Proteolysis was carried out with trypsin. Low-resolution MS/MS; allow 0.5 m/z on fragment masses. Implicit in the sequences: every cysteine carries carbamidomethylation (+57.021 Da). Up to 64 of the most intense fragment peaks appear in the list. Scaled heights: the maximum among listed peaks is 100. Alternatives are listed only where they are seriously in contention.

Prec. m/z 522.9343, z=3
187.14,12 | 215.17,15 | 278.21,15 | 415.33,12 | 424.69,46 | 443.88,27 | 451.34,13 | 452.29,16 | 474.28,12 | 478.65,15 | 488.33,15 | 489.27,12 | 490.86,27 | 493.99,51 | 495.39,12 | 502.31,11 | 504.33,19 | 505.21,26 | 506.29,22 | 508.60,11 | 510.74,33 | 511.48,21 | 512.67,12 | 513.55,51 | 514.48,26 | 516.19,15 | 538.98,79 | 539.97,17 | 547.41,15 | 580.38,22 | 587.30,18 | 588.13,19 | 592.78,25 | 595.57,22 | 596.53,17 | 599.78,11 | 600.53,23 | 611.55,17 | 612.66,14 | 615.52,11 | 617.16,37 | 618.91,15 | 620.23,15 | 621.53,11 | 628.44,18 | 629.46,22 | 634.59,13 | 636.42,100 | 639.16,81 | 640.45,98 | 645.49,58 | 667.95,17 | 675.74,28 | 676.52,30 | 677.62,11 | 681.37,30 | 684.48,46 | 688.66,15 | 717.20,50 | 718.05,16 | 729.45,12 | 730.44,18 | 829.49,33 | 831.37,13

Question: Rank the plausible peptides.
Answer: GGYPVLNNATEIYR
Estimated confidence: 0.99

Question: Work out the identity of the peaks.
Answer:
  645.49 y11²⁺
  681.37 y5
  443.88 b9²⁺
  490.86 y8²⁺
  580.38 y4
  587.30 b6
  278.21 b3
  547.41 y9²⁺
  451.34 y3
  474.28 b5
  615.52 b12²⁺

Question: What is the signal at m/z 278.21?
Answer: Ion: b3. m/z: 278.21. Corresponds to the first 3 residues (GGY), charge 1+.

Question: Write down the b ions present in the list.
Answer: b3, b5, b6, b9 and b12.